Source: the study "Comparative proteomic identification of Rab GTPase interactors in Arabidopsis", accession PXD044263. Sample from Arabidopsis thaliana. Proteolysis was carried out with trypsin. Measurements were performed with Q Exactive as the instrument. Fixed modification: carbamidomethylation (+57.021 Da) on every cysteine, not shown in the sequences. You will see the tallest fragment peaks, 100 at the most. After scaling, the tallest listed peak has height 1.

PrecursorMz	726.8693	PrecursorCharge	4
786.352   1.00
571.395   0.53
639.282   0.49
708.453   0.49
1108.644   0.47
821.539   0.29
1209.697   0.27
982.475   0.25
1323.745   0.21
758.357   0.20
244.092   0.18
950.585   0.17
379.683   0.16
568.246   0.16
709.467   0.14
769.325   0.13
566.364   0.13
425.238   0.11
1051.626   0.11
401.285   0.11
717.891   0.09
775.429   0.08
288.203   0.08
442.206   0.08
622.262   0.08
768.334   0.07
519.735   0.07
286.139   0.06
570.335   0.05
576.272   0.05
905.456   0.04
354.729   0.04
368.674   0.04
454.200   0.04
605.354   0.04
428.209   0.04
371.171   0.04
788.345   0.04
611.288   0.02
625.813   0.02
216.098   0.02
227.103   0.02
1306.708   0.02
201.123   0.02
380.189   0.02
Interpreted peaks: {"216.098": "b2", "244.092": "DQ internal", "286.139": "LDG internal", "288.203": "y2", "354.729": "y6 2+", "401.285": "y3", "425.238": "PVLD internal", "442.206": "b8 2+", "454.200": "b4", "568.246": "b5", "571.395": "y5", "605.354": "y11 2+", "611.288": "a6", "622.262": "b6-NH3", "639.282": "b6", "708.453": "y6", "717.891": "y13-NH3 2+", "758.357": "a7", "768.334": "b7-H2O", "769.325": "b7-NH3", "786.352": "b7", "821.539": "y7", "905.456": "y17 2+", "950.585": "y8", "982.475": "b9", "1051.626": "y9", "1108.644": "y10", "1209.697": "y11", "1306.708": "y12-NH3", "1323.745": "y12"}
Best hit: NTTHNAFPVLDGADQNTGTELHGLILR (secure)
Mods: none | Backbone bonds with an ion: 18 of 26 | Measured neutral mass: 2903.448 Da | Residues whose order the peaks leave open: N1-T2, T3-H4, D11-Q15, G23-L24, L26-R27